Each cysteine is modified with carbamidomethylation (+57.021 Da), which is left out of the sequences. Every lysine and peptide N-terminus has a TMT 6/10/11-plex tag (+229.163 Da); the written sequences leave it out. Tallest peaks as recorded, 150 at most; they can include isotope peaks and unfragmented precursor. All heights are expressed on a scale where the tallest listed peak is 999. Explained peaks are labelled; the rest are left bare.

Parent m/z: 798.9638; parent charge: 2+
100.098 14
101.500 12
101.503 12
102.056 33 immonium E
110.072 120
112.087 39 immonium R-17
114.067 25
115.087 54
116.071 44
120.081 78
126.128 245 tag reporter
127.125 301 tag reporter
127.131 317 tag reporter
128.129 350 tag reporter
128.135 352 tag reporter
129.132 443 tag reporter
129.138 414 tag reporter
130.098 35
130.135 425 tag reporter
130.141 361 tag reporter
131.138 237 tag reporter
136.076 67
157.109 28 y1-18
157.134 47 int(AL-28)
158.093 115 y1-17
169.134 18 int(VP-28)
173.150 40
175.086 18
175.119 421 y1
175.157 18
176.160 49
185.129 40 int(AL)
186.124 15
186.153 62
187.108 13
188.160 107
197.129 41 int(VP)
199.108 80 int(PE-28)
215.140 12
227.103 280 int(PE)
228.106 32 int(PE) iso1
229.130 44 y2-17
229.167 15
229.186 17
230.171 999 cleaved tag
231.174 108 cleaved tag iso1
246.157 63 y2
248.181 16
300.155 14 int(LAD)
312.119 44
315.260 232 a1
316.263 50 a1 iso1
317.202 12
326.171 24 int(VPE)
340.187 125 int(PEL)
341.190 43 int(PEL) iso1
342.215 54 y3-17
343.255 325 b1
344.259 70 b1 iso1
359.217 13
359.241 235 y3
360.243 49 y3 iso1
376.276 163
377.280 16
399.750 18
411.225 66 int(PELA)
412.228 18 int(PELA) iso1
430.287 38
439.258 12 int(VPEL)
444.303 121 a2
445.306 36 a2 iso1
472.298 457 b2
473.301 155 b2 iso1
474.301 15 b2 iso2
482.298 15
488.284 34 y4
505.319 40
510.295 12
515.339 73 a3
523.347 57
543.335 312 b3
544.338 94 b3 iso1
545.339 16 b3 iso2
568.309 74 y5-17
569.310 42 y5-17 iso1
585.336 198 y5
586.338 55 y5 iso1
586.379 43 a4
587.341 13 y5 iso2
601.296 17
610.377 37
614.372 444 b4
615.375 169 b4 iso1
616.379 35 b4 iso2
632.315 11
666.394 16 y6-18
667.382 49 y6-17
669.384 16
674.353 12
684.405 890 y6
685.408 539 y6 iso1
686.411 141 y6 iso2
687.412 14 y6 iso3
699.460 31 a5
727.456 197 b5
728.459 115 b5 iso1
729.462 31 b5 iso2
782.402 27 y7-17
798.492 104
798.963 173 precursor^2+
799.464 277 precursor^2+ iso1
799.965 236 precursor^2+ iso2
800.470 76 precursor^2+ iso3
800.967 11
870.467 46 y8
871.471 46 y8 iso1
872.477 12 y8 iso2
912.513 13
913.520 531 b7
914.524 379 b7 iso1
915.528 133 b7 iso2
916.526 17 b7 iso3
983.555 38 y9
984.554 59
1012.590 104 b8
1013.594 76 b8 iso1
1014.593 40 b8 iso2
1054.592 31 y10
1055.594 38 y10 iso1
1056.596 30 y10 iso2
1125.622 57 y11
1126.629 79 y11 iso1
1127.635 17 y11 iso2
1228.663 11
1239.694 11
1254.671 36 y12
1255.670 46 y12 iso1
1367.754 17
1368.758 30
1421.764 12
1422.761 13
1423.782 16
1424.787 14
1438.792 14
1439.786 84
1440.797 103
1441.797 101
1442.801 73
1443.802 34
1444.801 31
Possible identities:
1. LEAALADVPELAR | confident
PTMs: only the fixed ones | Formula: C68[13C]4H122N17[15N]O22 | Precursor error: +2.8 ppm | Share of listed intensity explained: 87% | Backbone bonds with an ion: 11 of 12 | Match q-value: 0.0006 | Residues the ladder does not order: A6-D7

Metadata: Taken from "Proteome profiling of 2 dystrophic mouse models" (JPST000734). The material is from Mus musculus. The sample: strain: C57BL/6 background; material: tibialis anterior muscle; health: mixed: healthy and Duchenne muscular dystrophy models; time: 16 weeks of age; multiplexed genotypes: wild type, mdx, mdx52 (3 mice each); fraction: IEF fraction 72. Proteolytic enzyme: trypsin. Instrument: Q Exactive, HCD.